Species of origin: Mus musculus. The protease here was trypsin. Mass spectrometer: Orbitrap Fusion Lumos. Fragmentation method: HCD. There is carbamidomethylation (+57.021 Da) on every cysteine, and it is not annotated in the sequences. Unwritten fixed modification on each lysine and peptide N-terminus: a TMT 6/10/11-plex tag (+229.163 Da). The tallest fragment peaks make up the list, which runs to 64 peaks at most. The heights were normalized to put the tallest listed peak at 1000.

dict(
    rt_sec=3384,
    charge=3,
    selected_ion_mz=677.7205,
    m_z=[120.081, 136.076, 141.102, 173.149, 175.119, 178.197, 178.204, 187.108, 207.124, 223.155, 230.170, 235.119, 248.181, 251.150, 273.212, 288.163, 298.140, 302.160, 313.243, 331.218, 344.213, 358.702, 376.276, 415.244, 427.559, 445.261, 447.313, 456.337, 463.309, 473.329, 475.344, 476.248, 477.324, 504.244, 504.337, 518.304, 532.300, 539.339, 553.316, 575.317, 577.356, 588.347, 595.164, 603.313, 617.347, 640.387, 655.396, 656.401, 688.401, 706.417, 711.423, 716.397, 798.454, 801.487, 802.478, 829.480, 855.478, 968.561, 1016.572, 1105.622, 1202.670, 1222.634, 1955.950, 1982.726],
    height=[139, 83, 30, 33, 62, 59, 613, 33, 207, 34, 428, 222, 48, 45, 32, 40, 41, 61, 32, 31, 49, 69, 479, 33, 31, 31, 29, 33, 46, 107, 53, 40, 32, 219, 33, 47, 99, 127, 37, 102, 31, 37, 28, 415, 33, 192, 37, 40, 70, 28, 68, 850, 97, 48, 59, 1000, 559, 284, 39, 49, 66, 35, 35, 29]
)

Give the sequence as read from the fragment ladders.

Precursor at m/z 677.7205 and 3+, hence neutral mass 2030.140 Da.

Beginning at water plus a proton (19.018), read the y ions from the C-terminus:
y1 376.276: +357.258 = K(+229.16)
y2 539.339: +163.063 = Y
y3 640.387: +101.048 = T
y4 711.423: +71.036 = A
y5 798.454: +87.031 = S
y6 855.478: +57.024 = G
y7 968.561: +113.083 = L/I
y8 1105.622: +137.061 = H
y9 1202.670: +97.048 = P
The gap from the last y ion to the whole peptide (MH+) is 828.48, which corresponds to an unassigned stretch

Starting from a proton (1.007), the b series reads from the N-terminus:
b1 344.213: +343.206 = N with the terminal +229.16
b2 504.244: +160.031 = C(+57.02)
b3 603.313: +99.069 = V
b4 716.397: +113.084 = L/I
b5 829.480: +113.083 = L/I

Matched to NCVILPHIGSATYK, 2030.139 Da calc. The masses do not tell L from I, so that choice is not read from the ladders.

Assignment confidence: firm, 99%
Peak annotations:
376.276  y1
539.339  y2
640.387  y3
711.423  y4
798.454  y5
855.478  y6
968.561  y7
1105.622  y8
553.316  y8^2
1202.670  y9
344.213  b1
504.244  b2
603.313  b3
716.397  b4
829.480  b5
532.300  b7^2
617.347  b9^2
706.417  y11-NH3^2
476.248  a2
575.317  a3
688.401  a4
801.487  a5
207.124  int PH-CO
223.155  int HI-CO
235.119  int PH
251.150  int HI
136.076  Y immonium
230.170  whole tag